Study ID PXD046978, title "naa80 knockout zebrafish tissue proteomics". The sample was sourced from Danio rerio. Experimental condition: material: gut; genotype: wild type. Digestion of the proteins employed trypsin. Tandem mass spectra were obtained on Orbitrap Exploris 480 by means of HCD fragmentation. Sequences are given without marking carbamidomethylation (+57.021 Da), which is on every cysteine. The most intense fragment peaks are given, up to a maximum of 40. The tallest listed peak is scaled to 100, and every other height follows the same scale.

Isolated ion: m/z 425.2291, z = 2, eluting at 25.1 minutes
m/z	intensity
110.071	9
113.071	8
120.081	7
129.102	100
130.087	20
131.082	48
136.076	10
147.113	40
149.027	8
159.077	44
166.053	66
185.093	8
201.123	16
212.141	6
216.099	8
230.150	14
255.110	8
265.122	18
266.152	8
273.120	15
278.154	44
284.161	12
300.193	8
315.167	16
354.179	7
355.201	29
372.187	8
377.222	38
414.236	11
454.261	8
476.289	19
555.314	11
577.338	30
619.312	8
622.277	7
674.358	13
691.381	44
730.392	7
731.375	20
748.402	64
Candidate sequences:
- TGNTVVMK - confident, 99%
Modifications: none; Chemical formula: C35H64N10O12S; Calculated monoisotopic mass: 848.4426 Da; Error: +1.2 ppm; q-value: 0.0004; Neutral mass: 848.444 Da; Cleavage: one end was not made by the enzyme
Assigned peaks: 129.102 (y1-H2O); 130.087 (y1-NH3); 131.082 (a2); 147.113 (y1); 159.077 (b2); 201.123 (internal TV); 216.099 (internal NT); 255.110 (b3-H2O); 273.120 (b3); 278.154 (y2); 300.193 (internal TVV); 315.167 (internal NTV); 372.187 (internal GNTV); 377.222 (y3); 414.236 (internal NTVV); 476.289 (y4); 577.338 (y5); 674.358 (y6-NH3); 691.381 (y6); 730.392 (y7-H2O); 731.375 (y7-NH3); 748.402 (y7)